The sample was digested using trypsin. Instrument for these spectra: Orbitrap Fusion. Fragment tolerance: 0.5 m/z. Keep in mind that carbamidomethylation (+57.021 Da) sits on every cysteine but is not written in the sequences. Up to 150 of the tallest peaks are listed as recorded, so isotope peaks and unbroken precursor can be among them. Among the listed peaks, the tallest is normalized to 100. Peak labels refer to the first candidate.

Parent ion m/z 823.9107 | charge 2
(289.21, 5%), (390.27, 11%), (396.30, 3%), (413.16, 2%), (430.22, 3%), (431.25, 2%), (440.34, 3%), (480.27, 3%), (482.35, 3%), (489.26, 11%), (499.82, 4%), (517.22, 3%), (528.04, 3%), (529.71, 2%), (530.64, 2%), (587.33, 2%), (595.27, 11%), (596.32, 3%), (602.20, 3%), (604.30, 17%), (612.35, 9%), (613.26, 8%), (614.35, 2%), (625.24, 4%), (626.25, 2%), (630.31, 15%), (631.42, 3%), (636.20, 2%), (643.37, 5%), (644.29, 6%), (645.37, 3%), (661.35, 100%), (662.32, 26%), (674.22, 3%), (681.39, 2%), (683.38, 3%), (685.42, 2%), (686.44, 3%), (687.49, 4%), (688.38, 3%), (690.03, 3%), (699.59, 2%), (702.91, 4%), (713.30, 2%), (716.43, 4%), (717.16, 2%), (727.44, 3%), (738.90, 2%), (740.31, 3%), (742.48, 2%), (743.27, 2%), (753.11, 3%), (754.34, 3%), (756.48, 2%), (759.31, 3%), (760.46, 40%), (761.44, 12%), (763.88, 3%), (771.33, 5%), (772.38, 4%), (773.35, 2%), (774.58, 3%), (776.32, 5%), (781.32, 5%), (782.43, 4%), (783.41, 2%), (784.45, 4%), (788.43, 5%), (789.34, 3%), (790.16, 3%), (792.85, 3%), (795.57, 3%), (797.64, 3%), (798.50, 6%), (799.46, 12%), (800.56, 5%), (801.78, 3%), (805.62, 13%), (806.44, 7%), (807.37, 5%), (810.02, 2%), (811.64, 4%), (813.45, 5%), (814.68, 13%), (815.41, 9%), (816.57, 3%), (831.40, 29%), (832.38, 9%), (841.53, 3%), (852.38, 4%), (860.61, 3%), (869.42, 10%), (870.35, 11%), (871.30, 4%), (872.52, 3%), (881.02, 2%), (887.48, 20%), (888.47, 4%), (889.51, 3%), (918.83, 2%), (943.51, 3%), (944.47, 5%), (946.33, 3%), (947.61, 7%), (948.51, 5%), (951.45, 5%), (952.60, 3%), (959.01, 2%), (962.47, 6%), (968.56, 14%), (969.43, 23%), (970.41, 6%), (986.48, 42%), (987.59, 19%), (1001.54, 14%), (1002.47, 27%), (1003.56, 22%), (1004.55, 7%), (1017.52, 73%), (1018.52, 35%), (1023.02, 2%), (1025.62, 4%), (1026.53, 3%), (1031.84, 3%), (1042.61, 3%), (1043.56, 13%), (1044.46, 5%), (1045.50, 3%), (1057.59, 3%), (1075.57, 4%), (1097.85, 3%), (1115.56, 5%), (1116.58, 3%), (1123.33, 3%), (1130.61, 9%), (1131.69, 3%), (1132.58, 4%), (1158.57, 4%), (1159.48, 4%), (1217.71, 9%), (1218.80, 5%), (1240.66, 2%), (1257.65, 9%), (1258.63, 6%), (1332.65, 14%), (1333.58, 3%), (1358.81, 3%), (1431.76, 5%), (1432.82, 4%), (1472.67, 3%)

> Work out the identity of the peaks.
y2 (289.21) | y3 (390.27) | b4-NH3 (413.16) | b4 (430.22) | y4 (489.26) | b5 (517.22) | y5-NH3 (587.33) | y5 (604.30) | b6-H2O (612.35) | b6 (630.31) | b6 isotope (631.42) | y6-NH3 (644.29) | y6-NH3 isotope (645.37) | y6 (661.35) | y6 isotope (662.32) | y7 (760.46) | y7 isotope (761.44) | b7-NH3 (799.46) | b7-NH3 isotope (800.56) | y8-H2O (813.45) | p-H2O^2 (814.68) | y8 (831.40) | y8 isotope (832.38) | b8-H2O (869.42) | b8-NH3 (870.35) | b8-NH3 isotope (871.30) | b8 (887.48) | b8 isotope (888.47) | b9-H2O (968.56) | b9-NH3 (969.43) | b9-NH3 isotope (970.41) | b9 (986.48) | b9 isotope (987.59) | y9 (1017.52) | y9 isotope (1018.52) | b10 (1043.56) | b10 isotope (1044.46) | y10 (1130.61) | y10 isotope (1131.69) | b11 (1158.57) | y11 (1217.71) | y11 isotope (1218.80) | b12-NH3 (1240.66) | b12 (1257.65) | b12 isotope (1258.63) | y12 (1332.65) | y12 isotope (1333.58) | y13 (1431.76) | y13 isotope (1432.82) | b14 (1472.67)

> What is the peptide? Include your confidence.
1. TNVDSIWAVGDVTNR: confident

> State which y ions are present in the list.
y2, y3, y4, y5, y6, y7, y8, y9, y10, y11, y12 and y13.